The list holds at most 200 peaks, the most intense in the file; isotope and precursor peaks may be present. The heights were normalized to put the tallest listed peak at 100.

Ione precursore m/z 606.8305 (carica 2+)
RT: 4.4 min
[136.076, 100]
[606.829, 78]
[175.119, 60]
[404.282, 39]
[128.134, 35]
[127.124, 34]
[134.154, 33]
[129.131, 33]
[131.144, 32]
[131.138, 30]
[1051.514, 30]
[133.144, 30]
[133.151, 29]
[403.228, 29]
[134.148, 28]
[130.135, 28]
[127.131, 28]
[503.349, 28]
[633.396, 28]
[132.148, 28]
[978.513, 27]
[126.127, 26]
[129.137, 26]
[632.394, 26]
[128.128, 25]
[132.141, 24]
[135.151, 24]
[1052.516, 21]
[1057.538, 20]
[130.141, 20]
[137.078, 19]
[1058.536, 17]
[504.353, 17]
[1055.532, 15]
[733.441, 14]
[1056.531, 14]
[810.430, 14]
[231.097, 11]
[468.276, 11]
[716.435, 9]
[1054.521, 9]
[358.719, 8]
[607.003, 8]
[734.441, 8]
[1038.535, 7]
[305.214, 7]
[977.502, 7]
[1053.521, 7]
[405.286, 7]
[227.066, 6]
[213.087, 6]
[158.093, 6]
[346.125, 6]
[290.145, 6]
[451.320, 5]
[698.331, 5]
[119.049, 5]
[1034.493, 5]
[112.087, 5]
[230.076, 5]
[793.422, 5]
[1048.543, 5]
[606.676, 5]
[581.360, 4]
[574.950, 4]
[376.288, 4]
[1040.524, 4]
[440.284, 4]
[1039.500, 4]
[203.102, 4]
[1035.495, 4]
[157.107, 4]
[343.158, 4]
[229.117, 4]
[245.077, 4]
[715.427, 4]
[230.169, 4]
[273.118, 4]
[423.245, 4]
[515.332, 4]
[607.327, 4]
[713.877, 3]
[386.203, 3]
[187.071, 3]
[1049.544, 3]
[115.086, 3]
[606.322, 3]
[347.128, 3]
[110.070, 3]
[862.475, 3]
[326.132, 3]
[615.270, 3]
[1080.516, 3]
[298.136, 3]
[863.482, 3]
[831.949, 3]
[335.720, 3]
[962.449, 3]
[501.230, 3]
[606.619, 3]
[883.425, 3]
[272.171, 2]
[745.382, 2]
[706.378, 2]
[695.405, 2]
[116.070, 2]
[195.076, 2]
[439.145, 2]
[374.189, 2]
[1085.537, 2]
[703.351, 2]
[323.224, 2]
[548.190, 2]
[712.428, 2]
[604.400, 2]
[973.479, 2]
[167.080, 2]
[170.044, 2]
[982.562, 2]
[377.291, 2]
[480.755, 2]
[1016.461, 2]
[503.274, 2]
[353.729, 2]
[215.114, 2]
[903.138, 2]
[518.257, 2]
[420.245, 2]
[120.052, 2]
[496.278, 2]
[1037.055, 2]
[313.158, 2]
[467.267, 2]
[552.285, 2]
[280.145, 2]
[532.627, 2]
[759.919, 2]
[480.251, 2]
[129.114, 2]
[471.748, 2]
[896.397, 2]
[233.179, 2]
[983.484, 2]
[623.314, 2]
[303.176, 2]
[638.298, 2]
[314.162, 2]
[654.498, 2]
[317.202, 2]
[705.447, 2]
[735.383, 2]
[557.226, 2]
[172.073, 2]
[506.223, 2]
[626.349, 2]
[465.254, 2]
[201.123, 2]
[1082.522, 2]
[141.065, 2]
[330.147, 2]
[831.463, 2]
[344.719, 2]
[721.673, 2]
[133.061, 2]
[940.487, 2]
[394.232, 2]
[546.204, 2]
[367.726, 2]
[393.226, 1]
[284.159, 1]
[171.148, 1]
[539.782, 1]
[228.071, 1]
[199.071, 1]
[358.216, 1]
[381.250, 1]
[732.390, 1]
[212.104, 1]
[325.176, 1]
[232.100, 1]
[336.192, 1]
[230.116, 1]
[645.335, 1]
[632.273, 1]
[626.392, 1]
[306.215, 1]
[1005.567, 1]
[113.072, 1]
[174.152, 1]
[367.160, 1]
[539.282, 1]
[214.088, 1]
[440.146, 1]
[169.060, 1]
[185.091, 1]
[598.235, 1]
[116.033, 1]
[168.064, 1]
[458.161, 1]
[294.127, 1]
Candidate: (+304.21)-YLNDLDR (99%)
Bond coverage: 6 of 6; Specificity: one end was not made by the enzyme; Order not shown by the fragments: none
Explained peaks:
* 112.087 = imm. R-NH3
* 126.127 = reporter
* 127.124 = reporter
* 127.131 = reporter
* 128.128 = reporter
* 128.134 = reporter
* 129.114 = imm. R
* 129.131 = reporter
* 129.137 = reporter
* 130.135 = reporter
* 130.141 = reporter
* 131.138 = reporter
* 131.144 = reporter
* 132.141 = reporter
* 132.148 = reporter
* 133.144 = reporter
* 133.151 = reporter
* 134.148 = reporter
* 134.154 = reporter
* 135.151 = reporter
* 136.076 = imm. Y
* 137.078 = imm. Y isotope
* 157.107 = y1-H2O
* 158.093 = y1-NH3
* 175.119 = y1
* 273.118 = y2-NH3
* 290.145 = y2
* 305.214 = whole tag
* 306.215 = whole tag isotope
* 343.158 = internal LND
* 386.203 = y3-NH3
* 403.228 = y3
* 440.284 = a1
* 468.276 = b1
* 501.230 = y4-NH3
* 518.257 = y4
* 581.360 = b2
* 606.829 = precursor^2+
* 607.327 = precursor^2+ isotope
* 615.270 = y5-NH3
* 695.405 = b3
* 745.382 = y6
* 810.430 = b4
* 1038.535 = b6

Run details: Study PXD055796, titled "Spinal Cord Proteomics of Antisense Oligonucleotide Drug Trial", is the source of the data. The material is from Homo sapiens. Recorded for this sample: run type: fraction series; material: spinal cord tissue; extract: high-pH reversed-phase peptide fraction; fraction: 57. Digestion of the proteins employed trypsin. The instrument was Orbitrap Astral, and the fragmentation method was HCD.